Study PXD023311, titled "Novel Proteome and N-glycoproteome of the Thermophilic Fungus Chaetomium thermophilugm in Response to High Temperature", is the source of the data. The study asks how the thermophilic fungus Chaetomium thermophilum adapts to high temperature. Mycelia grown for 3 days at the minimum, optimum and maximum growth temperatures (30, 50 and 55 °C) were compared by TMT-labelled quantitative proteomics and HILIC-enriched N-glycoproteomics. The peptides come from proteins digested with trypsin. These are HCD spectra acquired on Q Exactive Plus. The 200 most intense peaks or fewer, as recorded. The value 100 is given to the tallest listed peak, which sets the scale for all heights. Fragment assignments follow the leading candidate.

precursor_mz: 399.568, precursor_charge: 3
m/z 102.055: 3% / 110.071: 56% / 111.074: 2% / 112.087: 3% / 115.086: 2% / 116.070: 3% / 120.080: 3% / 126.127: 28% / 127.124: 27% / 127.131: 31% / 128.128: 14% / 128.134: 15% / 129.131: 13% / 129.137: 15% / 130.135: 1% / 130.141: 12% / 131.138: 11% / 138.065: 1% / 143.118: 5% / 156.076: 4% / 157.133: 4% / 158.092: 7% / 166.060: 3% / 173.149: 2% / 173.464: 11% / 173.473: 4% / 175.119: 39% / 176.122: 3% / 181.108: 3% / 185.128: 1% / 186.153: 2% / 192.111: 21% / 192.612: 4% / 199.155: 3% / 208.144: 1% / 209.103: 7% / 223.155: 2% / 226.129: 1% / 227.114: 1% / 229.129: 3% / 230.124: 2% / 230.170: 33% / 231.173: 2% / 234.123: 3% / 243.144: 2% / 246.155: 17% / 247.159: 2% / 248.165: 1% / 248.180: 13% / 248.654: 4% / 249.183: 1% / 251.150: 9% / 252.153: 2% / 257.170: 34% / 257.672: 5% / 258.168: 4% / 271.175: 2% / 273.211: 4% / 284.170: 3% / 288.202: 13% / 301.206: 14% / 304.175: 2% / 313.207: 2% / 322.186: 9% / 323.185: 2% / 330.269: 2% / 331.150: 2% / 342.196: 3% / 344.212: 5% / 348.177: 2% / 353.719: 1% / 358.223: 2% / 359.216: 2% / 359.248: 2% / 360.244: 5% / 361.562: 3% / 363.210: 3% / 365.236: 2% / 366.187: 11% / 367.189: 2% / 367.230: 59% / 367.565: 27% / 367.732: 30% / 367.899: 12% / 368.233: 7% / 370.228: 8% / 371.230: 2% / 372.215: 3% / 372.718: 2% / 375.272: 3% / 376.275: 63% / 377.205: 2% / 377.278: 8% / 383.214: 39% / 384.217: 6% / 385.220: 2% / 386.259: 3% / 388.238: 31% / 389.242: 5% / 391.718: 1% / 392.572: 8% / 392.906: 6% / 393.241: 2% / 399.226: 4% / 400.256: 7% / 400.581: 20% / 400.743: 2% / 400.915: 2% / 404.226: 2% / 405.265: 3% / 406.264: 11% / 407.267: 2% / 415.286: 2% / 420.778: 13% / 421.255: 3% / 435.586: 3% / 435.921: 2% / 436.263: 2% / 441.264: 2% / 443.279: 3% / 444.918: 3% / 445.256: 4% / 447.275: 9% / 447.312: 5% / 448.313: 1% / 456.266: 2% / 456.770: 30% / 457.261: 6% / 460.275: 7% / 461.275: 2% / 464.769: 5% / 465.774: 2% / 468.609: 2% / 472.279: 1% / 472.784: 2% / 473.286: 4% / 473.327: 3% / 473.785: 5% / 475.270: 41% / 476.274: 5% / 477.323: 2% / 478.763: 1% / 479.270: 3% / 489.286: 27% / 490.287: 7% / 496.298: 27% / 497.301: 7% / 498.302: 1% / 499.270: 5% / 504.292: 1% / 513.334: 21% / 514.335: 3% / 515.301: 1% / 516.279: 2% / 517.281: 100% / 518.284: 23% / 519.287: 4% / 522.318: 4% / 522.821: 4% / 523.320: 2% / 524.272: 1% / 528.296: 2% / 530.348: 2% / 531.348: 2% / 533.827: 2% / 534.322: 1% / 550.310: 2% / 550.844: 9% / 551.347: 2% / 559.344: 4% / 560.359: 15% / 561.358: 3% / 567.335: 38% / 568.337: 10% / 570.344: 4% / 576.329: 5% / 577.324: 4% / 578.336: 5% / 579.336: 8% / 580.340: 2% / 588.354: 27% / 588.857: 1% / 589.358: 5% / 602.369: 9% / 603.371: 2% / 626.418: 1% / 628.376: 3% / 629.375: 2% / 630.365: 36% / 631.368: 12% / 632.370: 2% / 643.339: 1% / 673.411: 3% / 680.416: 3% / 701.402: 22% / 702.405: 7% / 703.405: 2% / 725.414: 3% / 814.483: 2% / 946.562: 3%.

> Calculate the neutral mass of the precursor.
1195.682 Da, from (m/z − 1.00728) × 3.

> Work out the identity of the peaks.
m/z 175.119: y1 +R
m/z 246.155: y2 +A
m/z 383.214: y3 +H
m/z 192.111: y3^2+
m/z 496.298: y4 +L
m/z 248.654: y4^2+
m/z 567.335: y5 +A
m/z 284.170: y5^2+
m/z 680.416: y6 +I
m/z 301.206: b1 +(+229.16)-A
m/z 388.238: b2 +S
m/z 517.281: b3 +E
m/z 630.365: b4 +I
m/z 701.402: b5 +A
m/z 814.483: b6 +L
m/z 158.092: y1-NH3
m/z 229.129: y2-NH3
m/z 366.187: y3-NH3
m/z 479.270: y4-NH3
m/z 550.310: y5-NH3
m/z 370.228: b2-H2O
m/z 499.270: b3-H2O
m/z 273.211: a1
m/z 360.244: a2
m/z 489.286: a3
m/z 602.369: a4
m/z 673.411: a5
m/z 157.133: internal IA-CO
m/z 181.108: internal HA-CO
m/z 185.128: internal IA
m/z 209.103: internal HA
m/z 223.155: internal LH-CO
m/z 251.150: internal LH
m/z 322.186: internal ALH
m/z 102.055: imm. E
m/z 110.071: imm. H
m/z 112.087: imm. R-NH3
m/z 230.170: tag ion
m/z 126.127: tag reporter
m/z 127.124: tag reporter
m/z 127.131: tag reporter
m/z 128.128: tag reporter
m/z 128.134: tag reporter
m/z 129.131: tag reporter
m/z 129.137: tag reporter
m/z 130.135: tag reporter
m/z 130.141: tag reporter
m/z 131.138: tag reporter
m/z 111.074: imm. H isotope
m/z 176.122: y1 isotope
m/z 192.612: y3^2+ isotope
m/z 231.173: tag ion isotope
m/z 247.159: y2 isotope
m/z 252.153: internal LH isotope
m/z 367.189: y3-NH3 isotope
m/z 371.230: b2-H2O isotope
m/z 384.217: y3 isotope
m/z 385.220: y3 2nd isotope
m/z 389.242: b2 isotope
m/z 490.287: a3 isotope
m/z 497.301: y4 isotope
m/z 498.302: y4 2nd isotope
m/z 518.284: b3 isotope
m/z 519.287: b3 2nd isotope
m/z 568.337: y5 isotope
m/z 603.371: a4 isotope
m/z 631.368: b4 isotope
m/z 632.370: b4 2nd isotope
m/z 702.405: b5 isotope
m/z 703.405: b5 2nd isotope

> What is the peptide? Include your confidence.
1. (+229.16)-ASEIALHAR | very high